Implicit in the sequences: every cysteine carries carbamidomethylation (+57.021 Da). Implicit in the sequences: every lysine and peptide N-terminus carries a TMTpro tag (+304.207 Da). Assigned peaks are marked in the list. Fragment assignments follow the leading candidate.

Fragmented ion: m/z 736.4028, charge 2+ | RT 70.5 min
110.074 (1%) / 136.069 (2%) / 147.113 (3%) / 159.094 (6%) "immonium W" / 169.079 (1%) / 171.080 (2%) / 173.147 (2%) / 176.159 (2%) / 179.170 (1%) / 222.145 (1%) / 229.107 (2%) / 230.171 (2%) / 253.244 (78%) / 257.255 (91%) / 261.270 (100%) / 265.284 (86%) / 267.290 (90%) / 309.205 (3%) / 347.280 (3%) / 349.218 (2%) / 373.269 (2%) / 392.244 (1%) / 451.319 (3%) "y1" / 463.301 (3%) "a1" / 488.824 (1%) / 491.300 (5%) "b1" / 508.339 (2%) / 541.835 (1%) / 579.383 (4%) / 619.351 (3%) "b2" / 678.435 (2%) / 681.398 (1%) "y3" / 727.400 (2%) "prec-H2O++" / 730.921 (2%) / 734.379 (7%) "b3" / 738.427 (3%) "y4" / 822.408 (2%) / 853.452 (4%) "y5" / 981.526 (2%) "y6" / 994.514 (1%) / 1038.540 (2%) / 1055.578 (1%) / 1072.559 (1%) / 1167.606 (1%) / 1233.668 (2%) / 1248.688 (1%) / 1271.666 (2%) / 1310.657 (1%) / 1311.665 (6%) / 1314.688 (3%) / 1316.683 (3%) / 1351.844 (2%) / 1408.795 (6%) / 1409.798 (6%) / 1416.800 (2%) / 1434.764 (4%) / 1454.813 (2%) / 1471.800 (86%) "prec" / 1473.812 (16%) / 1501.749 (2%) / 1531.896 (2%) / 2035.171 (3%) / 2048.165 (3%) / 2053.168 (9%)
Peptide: WQDGTEK, probability 90%
Mods: only the fixed ones | Formula: C53[13C]14H104N12[15N]4O20 | Calculated monoisotopic mass: 1470.7964 Da | Error: -3.6 ppm | Share of listed intensity explained: 18% | Bonds covered: 5 of 6 | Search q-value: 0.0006 | Order not shown by the fragments: T5-E6

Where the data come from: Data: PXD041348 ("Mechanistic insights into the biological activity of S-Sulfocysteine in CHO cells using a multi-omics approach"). The specimen is from Cricetulus griseus. Sample conditions: run type: fraction series; strain: CHO-K1 GS; material: cells; extract: tryptic peptides, high pH reversed-phase fraction; fraction: fraction 3. Peptides were generated by digestion with trypsin. Which instrument? timsTOF Pro.